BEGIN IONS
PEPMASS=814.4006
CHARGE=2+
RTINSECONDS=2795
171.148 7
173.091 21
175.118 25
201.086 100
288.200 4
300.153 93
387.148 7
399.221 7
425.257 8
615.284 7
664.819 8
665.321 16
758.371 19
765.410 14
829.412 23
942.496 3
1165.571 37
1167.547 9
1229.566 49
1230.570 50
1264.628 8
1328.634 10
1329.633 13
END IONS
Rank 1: AEVVGDDIAWM[+15.9949]HLR
Assignment confidence: near certain
Modifications: oxidation on M11 | Chemical formula: C71H110N20O22S | Monoisotopic mass: 1626.7824 Da | Precursor mass error: +2.6 ppm | Matched intensity: 94% | Bond coverage: 9 of 13 | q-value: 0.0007
Peak annotations:
a2+	173.091
y1+	175.118
b2+	201.086
y2+	288.200
b3+	300.153
internal-VGDD	387.148
b4+	399.221
y3+	425.257
y10++	615.284
y11++	664.819
y5+	758.371
y6-CH4SO+	765.410
y6+	829.412
y7+	942.496
y10-CH4SO+	1165.571
y10+	1229.566
y10+ 13C	1230.570
y11-CH4SO+	1264.628
y11+	1328.634
y11+ 13C	1329.633

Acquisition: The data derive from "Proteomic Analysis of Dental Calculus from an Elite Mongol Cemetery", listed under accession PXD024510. Recorded for this sample: organism: Homo sapiens; material: dental calculus (archaeological); extract: SP3 protein extraction, trypsin digest. Digestion was done with trypsin. The measurements were made on Q Exactive.